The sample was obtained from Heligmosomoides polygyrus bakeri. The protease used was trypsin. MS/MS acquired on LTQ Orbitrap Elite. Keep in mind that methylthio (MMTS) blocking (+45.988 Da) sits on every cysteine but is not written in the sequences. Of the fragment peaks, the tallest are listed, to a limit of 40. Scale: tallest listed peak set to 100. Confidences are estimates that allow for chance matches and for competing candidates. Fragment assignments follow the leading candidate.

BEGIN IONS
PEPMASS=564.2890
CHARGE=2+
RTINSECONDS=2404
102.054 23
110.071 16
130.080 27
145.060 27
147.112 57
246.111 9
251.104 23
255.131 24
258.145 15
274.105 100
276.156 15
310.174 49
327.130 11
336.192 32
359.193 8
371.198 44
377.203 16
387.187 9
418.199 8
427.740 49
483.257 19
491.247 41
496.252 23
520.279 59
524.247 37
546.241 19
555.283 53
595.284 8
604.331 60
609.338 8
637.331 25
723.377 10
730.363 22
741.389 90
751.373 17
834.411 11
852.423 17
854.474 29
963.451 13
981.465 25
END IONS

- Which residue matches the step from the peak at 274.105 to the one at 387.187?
  Observed difference: 113.082. Matching residue: leucine or isoleucine (L/I). Residue mass: 113.084.

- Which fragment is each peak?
  y1 +K at 147.112, y2 +E at 276.156, y3 +T at 377.203, y4 +N at 491.247, y5 +L at 604.331, y6 +H at 741.389, y6^2 at 371.198, y7 +L at 854.474, y7^2 at 427.740, b2 +SG at 145.060, b3 +E at 274.105, b4 +L at 387.187, b5 +H at 524.247, b6 +L at 637.331, b7 +N at 751.373, b8 +T at 852.423, b9 +E at 981.465, y2-H2O at 258.145, y3-H2O at 359.193, y6-H2O at 723.377, y8-H2O^2 at 483.257, b8-H2O at 834.411, b8-NH3^2 at 418.199, b9-H2O at 963.451, a3 at 246.111, a5 at 496.252, a6 at 609.338, p-H2O^2 at 555.283, Imm-E at 102.054, Imm-H at 110.071

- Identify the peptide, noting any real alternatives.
  SGELHLNTEK, probability 99%

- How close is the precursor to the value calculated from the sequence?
  Theory gives m/z 564.2882; the error is then +1.4 ppm.

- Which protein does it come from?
  Apyrase (A0A183G8J6), residues 43 to 52; the same sequence is also encoded elsewhere (other genes: 1).

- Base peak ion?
  Ion b3 is the peak at m/z 274.105: the first 3 residues (SGE), charge 1+.

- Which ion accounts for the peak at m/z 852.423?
  The m/z 852.423 peak is b8, meaning the first 8 residues (SGELHLNT), charge 1+.